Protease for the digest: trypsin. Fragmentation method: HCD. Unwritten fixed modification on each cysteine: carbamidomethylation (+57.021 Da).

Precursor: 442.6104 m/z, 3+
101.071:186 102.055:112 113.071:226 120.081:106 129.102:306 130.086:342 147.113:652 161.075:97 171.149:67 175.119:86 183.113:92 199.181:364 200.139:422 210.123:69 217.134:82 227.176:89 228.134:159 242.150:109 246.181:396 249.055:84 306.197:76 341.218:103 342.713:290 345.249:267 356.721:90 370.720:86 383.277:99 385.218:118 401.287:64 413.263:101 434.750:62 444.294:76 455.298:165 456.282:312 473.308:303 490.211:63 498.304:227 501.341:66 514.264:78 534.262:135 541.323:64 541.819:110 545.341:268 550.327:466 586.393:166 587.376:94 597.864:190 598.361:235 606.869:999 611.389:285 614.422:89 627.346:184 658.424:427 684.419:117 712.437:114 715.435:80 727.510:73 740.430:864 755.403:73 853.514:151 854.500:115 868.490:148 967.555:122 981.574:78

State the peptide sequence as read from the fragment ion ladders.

From precursor m/z 442.6104 and charge 3+, the neutral mass comes to 1324.809 Da.

We read the y series from the C-terminus, starting from water plus a proton (19.018):
y1 147.113: +128.095 = K
y2 246.181: +99.068 = V
y3 345.249: +99.068 = V
y4 473.308: +128.059 = Q
y5 586.393: +113.085 = L/I
y6 715.435: +129.042 = E
MH+ - last y ion: 610.38 = unidentified residues

b-ion ladder, read starting at the N-terminus, from a single proton (1.007):
b2 227.176: +226.169 = tentatively L/I + L/I
b3 383.277: +156.101 = R
b5 611.389: +228.112 = a gap that fits D + L/I, or E + V, or M + P (order open)
b6 740.430: +129.041 = E
b7 853.514: +113.084 = L/I
b8 981.574: +128.060 = Q
Mass difference, last b ion to MH+ minus H2O: 326.23 = unidentified residues

What the steps support is [226.169]R[228.112]ELQVVK; they leave the rest open. L is written for L/I.

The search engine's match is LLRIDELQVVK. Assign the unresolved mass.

226.169: LL, 226.168 by calculation
228.112: ID, 228.111 by calculation
Whole peptide: calculated 1324.808 Da, measured 1324.809.

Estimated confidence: 99%
Fragment assignments: 147.11 y1 +K | 246.18 y2 +V | 345.25 y3 +V | 473.31 y4 +Q | 586.39 y5 +L | 715.44 y6 +E | 550.33 y9++ +RID | 606.87 y10++ +L | 227.18 b2 +LL | 383.28 b3 +R | 611.39 b5 +ID | 306.20 b5++ | 740.43 b6 +E | 370.72 b6++ | 853.51 b7 +L | 981.57 b8 +Q | 129.10 y1-H2O | 130.09 y1-NH3 | 455.30 y4-H2O | 456.28 y4-NH3 | 541.32 y9-H2O++ | 541.82 y9-NH3++ | 597.86 y10-H2O++ | 598.36 y10-NH3++ | 199.18 a2 | 712.44 a6 | 200.14 int QV-CO | 228.13 int QV | 242.15 int LQ | 341.22 int LQV | 385.22 int RID | 498.30 int LRID | 514.26 int RIDE | 101.07 Q immonium | 102.06 E immonium